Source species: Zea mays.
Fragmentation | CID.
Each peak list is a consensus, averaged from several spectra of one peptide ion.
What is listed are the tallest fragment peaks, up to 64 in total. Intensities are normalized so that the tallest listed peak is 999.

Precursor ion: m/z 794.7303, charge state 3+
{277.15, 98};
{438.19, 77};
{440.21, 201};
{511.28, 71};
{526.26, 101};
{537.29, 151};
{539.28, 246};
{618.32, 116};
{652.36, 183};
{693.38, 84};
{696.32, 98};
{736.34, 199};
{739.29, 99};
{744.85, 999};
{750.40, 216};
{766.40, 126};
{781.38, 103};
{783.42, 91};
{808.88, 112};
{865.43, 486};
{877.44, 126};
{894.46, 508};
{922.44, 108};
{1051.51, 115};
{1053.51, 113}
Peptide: IYYVLNQPPENWN[Deamidated]GGVGFVSK [firm, 99%]
PTMs: deamidation on N13 | Elemental formula: C112H160N26O32 | Calculated mass: 2381.1692 Da | Bonds covered: 12 of 20 | Order not shown by the fragments: I1-Y2, P9-N11, G15-V16, G17-K21
Fragment ions: 744.85 -> y14++ | 894.46 -> b7+ | 865.43 -> y9+ | 539.28 -> b4+ | 750.40 -> y8+ | 440.21 -> b3+ | 736.34 -> y14-NH3++ | 652.36 -> b5+ | 537.29 -> y5+ | 766.40 -> b6+ | 877.44 -> b7-NH3+ | 1051.51 -> y10+ | 1053.51 -> y19++ | 808.88 -> y15++ | 922.44 -> y17++ | 526.26 -> y10++ | 739.29 -> internal PPENWN[Deamidated] | 696.32 -> y13++ | 277.15 -> b2+ | 693.38 -> y7+ | 438.19 -> internal PPEN | 511.28 -> a4+